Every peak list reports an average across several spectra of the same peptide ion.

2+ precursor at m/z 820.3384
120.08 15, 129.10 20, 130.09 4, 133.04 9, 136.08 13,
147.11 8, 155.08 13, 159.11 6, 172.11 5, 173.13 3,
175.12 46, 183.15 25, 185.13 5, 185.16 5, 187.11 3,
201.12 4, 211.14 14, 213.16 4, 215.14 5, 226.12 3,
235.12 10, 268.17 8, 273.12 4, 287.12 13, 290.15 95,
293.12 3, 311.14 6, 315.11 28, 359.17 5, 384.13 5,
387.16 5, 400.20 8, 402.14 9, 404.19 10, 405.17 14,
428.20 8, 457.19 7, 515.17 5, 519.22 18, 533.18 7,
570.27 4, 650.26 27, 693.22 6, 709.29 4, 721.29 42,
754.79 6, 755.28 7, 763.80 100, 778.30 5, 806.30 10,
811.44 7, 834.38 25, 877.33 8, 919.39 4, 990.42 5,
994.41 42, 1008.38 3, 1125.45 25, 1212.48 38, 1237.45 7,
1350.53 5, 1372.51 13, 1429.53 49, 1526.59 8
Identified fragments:
| m/z | ion |
|---|---|
| 175.12 | y1 +R |
| 290.15 | y2 +D |
| 405.17 | y3 +N[Deamidated] |
| 519.22 | y4 +N |
| 650.26 | y5 +M |
| 721.29 | y6 +A |
| 834.38 | y7 +L |
| 994.41 | y8 +C[Carbamidomethyl] |
| 1125.45 | y9 +M |
| 1212.48 | y10 +S |
| 1372.51 | y11 +C[Carbamidomethyl] |
| 1429.53 | y12 +G |
| 1526.59 | y13 +P |
| 763.80 | y13²⁺ |
| 211.14 | b2 +LP |
| 268.17 | b3 +G |
| 428.20 | b4 +C[Carbamidomethyl] |
| 806.30 | b7 +SMC[Carbamidomethyl] |
| 919.39 | b8 +L |
| 990.42 | b9 +A |
| 1350.53 | b12 +MNN[Deamidated] |
| 273.12 | y2-NH3 |
| 387.16 | y3-H2O |
| 754.79 | y13-H2O²⁺ |
| 755.28 | y13-NH3²⁺ |
| 183.15 | a2 |
| 400.20 | a4 |
| 778.30 | a7 |
| 155.08 | internal PG |
| 185.13 | internal LA |
| 315.11 | internal PGC[Carbamidomethyl] |
| 402.14 | internal PGC[Carbamidomethyl]S |
| 533.18 | internal PGC[Carbamidomethyl]SM |
| 693.22 | internal PGC[Carbamidomethyl]SMC[Carbamidomethyl] |
| 133.04 | Imm-C(cam) |
Ranking: {"LPGC[Carbamidomethyl]SMC[Carbamidomethyl]LAMNN[Deamidated]DR": 0.90, "LPGC[Carbamidomethyl]SMC[Carbamidomethyl]LAMN[Deamidated]NDR": 0.10}
These differ only in where the modification sits.
PTMs: carbamidomethylation on C4, carbamidomethylation on C7 and deamidation on N12 | Formula: C63H106N20O23S4 | Calculated monoisotopic mass: 1638.6623 Da | Explained intensity: 79% | Backbone bonds with an ion: 13 of 13 | Protein match: 3-isopropylmalate dehydratase large subunit (leuC, P0A6A6) | Protein's organism: Escherichia coli | Stretches of unproven order: none

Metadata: Derived from Escherichia coli. Precursor fragmentation: HCD.